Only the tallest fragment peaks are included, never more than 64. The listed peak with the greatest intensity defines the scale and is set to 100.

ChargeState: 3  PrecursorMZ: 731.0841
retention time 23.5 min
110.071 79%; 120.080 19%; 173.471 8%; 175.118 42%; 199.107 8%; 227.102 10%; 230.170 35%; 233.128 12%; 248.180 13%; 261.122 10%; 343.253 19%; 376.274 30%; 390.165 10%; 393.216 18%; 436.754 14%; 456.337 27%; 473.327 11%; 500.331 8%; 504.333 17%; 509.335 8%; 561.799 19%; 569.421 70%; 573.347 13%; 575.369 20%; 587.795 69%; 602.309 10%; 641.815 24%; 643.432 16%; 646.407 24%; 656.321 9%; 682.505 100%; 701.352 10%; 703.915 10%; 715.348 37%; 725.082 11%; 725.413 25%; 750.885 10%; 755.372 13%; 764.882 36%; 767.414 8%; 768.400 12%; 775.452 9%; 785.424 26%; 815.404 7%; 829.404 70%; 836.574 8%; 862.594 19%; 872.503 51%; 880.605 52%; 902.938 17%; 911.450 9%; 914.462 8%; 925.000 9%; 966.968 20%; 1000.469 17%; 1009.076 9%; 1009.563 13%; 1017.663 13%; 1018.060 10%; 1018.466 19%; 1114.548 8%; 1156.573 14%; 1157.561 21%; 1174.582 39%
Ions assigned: 175.12 is y(1) +R, 573.35 is y(4) +EIR, 785.42 is y(6) +PD, 393.22 is y(6)++, 914.46 is y(7) +E, 1174.58 is y(9) +PY, 587.80 is y(9)++, 656.32 is y(10)++ +H, 755.37 is y(12)++ +PT, 925.00 is y(15)++ +LII, 343.25 is b(1) +(tmt)-L, 456.34 is b(2) +L, 569.42 is b(3) +I, 682.51 is b(4) +I, 880.61 is b(6) +PT, 1017.66 is b(7) +H, 509.34 is b(7)++, 703.92 is b(10)++ +PYE, 1009.08 is b(15)++, 767.41 is y(6)-H2O, 768.40 is y(6)-NH3, 1156.57 is y(9)-H2O, 1157.56 is y(9)-NH3, 862.59 is b(6)-H2O, 500.33 is b(7)-H2O++, 725.08 is p-H2O+++, 725.41 is p-NH3+++, 199.11 is internal PT, 227.10 is internal EP, 233.13 is internal PY-CO, 261.12 is internal PY, 390.17 is internal PYE, 110.07 is Imm-H, 230.17 is intact tag
Putative peptide: (tmt)-LLIIPTHPYEPDEIRR (confident, 99%)
Molecular formula: C98[13C]4H164N25[15N]O27
Explained intensity: 59%
Bond coverage: 10 of 15
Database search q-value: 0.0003

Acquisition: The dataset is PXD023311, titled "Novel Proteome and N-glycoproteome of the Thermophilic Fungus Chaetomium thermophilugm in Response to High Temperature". Biological source: Thermochaetoides thermophila. The sample: strain: CGMCC 3.17990; material: mycelium; medium: CCM medium; time: 3 days growth; temperature: 30, 50 and 55 °C mixed in one TMT set; fraction: 11. Digestion enzyme: trypsin. MS instrument: Q Exactive Plus | fragmentation: HCD.